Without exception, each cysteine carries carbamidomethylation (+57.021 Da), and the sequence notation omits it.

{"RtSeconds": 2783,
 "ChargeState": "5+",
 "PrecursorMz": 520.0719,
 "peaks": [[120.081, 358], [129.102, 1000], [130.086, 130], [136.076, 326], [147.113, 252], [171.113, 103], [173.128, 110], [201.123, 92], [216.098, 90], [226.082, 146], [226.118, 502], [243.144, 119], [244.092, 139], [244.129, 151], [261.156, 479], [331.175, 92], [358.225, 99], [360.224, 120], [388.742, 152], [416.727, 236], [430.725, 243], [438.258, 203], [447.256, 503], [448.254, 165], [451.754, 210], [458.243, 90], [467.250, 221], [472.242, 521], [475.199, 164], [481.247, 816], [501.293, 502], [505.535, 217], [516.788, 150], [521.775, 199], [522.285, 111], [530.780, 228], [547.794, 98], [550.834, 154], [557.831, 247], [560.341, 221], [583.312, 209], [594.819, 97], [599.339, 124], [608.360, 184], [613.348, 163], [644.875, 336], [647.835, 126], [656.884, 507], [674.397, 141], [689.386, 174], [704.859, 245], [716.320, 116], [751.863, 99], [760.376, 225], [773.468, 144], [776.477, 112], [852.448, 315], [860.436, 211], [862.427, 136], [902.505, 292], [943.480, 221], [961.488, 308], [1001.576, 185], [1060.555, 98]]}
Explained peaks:
129.10,y1-H2O
481.25,b9++
472.24,b9-H2O++
447.26,y4
261.16,y2
120.08,F immonium
136.08,Y immonium
852.45,y7
961.49,b9
147.11,y1
704.86,y12++
430.73,b8++
530.78,b10++
760.38,y13-NH3++
560.34,y5
943.48,b9-H2O
860.44,b8
583.31,y10++
521.78,b10-H2O++
689.39,y6
244.13,y2-NH3
226.08,NE-H2O internal
244.09,NE internal
130.09,y1-NH3
647.84,y11++
360.22,y3
243.14,y2-H2O
173.13,TV-CO internal
751.86,b14++
1060.56,b10
547.79,y9++
594.82,b11++
201.12,TV internal
216.10,NE-CO internal
Peptide: VKAHYGGFTVQNEANKYQ[Deamidated]ISVNK
Certainty: firm, 98%
PTMs: deamidation on Q18
Calculated monoisotopic mass: 2595.3082 Da
Precursor mass error: +5.8 ppm
Intensity explained: 59%
Backbone bonds with an ion: 14 of 22
Protein's organism: Homo sapiens
Precursor neutral mass: 2595.323 Da

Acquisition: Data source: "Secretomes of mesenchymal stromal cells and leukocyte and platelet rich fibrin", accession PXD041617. Species sampled: Homo sapiens. The proteins were cleaved with trypsin. The spectra come from LTQ Orbitrap Elite, and fragmentation was by HCD.